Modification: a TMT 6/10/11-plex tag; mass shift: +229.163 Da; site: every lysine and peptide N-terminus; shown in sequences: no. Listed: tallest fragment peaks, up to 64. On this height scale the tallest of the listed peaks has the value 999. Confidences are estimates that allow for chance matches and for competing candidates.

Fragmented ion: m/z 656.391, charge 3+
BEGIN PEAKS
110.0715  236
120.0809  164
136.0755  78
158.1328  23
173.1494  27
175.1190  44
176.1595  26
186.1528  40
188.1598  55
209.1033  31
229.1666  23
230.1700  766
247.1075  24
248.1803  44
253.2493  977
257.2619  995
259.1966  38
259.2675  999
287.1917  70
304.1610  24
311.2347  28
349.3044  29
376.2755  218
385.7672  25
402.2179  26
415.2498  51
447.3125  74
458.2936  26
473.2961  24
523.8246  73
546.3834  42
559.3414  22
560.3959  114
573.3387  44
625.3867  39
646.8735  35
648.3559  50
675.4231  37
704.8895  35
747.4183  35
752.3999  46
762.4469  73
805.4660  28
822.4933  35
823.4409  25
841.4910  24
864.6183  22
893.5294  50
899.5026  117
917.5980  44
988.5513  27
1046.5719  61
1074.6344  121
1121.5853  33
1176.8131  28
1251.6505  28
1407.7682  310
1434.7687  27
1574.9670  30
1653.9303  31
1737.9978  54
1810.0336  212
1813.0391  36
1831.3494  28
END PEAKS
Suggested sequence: GPGKFEAFDLAK (0.99)
Theoretical neutral mass: 1966.1496 Da
Neutral mass: 1966.151 Da
Cleavage: one end was not made by the enzyme
Stretches of unproven order: P2-F5
Peak identities: 120.0809 = imm(F); 230.1700 = whole tag; 259.1966 = a1; 287.1917 = b1; 376.2755 = y1; 447.3125 = y2; 473.2961 = b5(2+); 560.3959 = y3; 573.3387 = b7(2+); 646.8735 = b8(2+); 675.4231 = y4; 805.4660 = y5-17; 822.4933 = y5; 893.5294 = y6; 1074.6344 = b6; 1407.7682 = b9

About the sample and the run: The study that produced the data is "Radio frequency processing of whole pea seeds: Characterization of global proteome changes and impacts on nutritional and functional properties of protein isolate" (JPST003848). Sample origin: Lathyrus oleraceus subsp. oleraceus. Protease for the digest: trypsin. Instrument: Q Exactive.